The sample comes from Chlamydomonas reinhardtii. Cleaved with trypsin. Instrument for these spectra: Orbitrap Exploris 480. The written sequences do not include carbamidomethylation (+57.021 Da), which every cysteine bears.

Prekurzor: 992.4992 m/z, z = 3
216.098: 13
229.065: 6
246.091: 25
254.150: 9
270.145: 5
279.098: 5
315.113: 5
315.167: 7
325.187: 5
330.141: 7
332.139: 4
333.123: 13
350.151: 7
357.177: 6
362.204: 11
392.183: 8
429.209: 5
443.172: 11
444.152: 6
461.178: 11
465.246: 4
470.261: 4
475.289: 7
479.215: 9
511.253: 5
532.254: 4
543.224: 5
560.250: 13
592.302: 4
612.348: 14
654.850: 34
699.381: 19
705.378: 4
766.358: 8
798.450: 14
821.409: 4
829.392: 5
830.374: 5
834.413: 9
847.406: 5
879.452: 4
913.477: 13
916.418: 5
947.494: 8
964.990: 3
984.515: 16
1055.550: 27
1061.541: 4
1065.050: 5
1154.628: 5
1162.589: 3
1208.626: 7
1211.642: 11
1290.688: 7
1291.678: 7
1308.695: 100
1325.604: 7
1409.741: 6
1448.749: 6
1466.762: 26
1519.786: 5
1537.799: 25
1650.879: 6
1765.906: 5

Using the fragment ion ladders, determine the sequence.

Charge 3+ and m/z 992.4992 put the neutral mass of the precursor at 2974.476 Da.

Reading the y ions from the C-terminus, with water plus a proton (19.018) as the start:
y(n) 362.204: +343.186 = a gap of unknown composition
y(n) 475.289: +113.085 = L/I
y(n) 612.348: +137.059 = H
y(n) 699.381: +87.033 = S
y(n) 798.450: +99.069 = V
y(n) 913.477: +115.027 = D
y(n) 984.515: +71.038 = A
y(n) 1055.550: +71.035 = A
y(n) 1154.628: +99.078 = V
y(n) 1211.642: +57.014 = G
y(n) 1308.695: +97.053 = P
y(n) 1409.741: +101.046 = T
y(n) 1466.762: +57.021 = G
y(n) 1537.799: +71.037 = A
y(n) 1650.879: +113.080 = L/I
y(n) 1765.906: +115.027 = D
Step from the last y ion to MH+: 1209.58 = a gap of unknown composition

b ladder, read from the N-terminal end, beginning with a proton (1.007):
b2 246.091: +245.084 = a gap consistent with M + N
b3 333.123: +87.032 = S
b4 461.178: +128.055 = Q
b5 560.250: +99.072 = V
b(n) 847.406: +287.156 = a gap consistent with M + R
b(n) 1325.604: +478.198 = a gap of unknown composition

The complement of y 1765.906 lies 363.18 from b 847.406: a gap of unknown composition

Sequence with mass gaps: (245.084 Da)SQV(287.156 Da)(363.18 Da)DLAGTPGVAADVSHL(343.186 Da). Leu and Ile weigh the same, so both are written L.

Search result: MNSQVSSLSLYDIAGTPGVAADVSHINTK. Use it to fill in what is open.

- MN: calculated 245.083, observed 245.084
- SSL: calculated 287.148, observed 287.156
- SLY: calculated 363.179, observed 363.18
- NTK: calculated 343.186, observed 343.186
Its calculated mass is 2974.471 Da, and the precursor gives 2974.476.

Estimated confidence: very high
Matched peaks:
- 1308.695: y13+
- 654.850: y13++
- 1055.550: y10+
- 1466.762: y15+
- 1537.799: y16+
- 246.091: b2+
- 699.381: y6+
- 984.515: y9+
- 798.450: y7+
- 612.348: y5+
- 333.123: b3+
- 913.477: y8+
- 560.250: b5+
- 216.098: int. SQ
- 461.178: b4+
- 362.204: y3+
- 443.172: b4-H2O+
- 1211.642: y12+
- 479.215: int. SLYD
- 254.150: int. PGV
- 392.183: int. LYD
- 1291.678: y13-NH3+
- 1325.604: b12+
- 1208.626: y24++
- 315.167: int. SQV
- 330.141: int. NSQ
- 475.289: y4+
- 1290.688: y13-H2O+
- 229.065: b2-NH3+
- 444.152: b4-NH3+
- 1409.741: y14+
- 1448.749: y15-H2O+
- 1650.879: y17+
- 357.177: int. DIAG
- 1765.906: y18+
- 279.098: int. YD
- 543.224: b5-NH3+
- 1065.050: y21++
- 829.392: b8-H2O+
- 511.253: int. PGVAAD
- 315.113: b3-H2O+
- 325.187: int. PGVA
- 1519.786: y16-H2O+
- 916.418: b9-H2O+
- 1154.628: y11+
- 847.406: b8+
- 429.209: int. NSQV
- 830.374: b8-NH3+
- 532.254: a5+
- 705.378: y14++
- 964.990: y19++